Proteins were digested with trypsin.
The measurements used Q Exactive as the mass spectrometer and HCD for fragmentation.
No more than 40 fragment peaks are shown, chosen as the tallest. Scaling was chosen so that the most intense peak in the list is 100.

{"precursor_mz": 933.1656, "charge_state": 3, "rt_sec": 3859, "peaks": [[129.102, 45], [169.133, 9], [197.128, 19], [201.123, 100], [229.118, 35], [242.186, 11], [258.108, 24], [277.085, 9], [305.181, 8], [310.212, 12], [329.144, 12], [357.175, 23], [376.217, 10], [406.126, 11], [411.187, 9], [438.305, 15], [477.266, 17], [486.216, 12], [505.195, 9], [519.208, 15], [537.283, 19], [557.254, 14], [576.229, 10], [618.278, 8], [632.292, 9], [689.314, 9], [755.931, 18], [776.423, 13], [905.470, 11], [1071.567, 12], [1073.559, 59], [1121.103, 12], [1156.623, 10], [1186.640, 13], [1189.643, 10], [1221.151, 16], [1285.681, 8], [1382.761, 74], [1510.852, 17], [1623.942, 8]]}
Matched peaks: 129.10 (y1-H2O); 169.13 (int PV-CO); 197.13 (int PV); 201.12 (a2); 229.12 (b2); 242.19 (int IK); 258.11 (int QE); 277.09 (int M[+15.9949]E); 305.18 (y3); 310.21 (int PVL); 329.14 (int QEA); 357.18 (b3); 376.22 (y4); 406.13 (int M[+15.9949]EE); 438.31 (int IKPV); 477.27 (y5); 486.22 (b4); 505.20 (int VM[+15.9949]EE); 519.21 (int M[+15.9949]EEI); 537.28 (y10++); 557.25 (b5); 755.93 (y14++); 776.42 (y7); 905.47 (y8); 1071.57 (y19++); 1073.56 (y10); 1121.10 (y20++); 1156.62 (y21++); 1186.64 (y11); 1221.15 (y22++); 1382.76 (y13); 1510.85 (y14); 1623.94 (y15)
Top candidate: DLQEAVM[+15.9949]EEIIKPVLPAEWLTAGTK - 0.99
Modifications: oxidation on M7 | Error: +4.7 ppm | Matched intensity: 92% | Bond coverage: 15 of 24 | Observed mass: 2796.475 Da | Order not shown by the fragments: D1-L2, M7-I10, P13-V14, P16-A17, W19-L20, G23-K25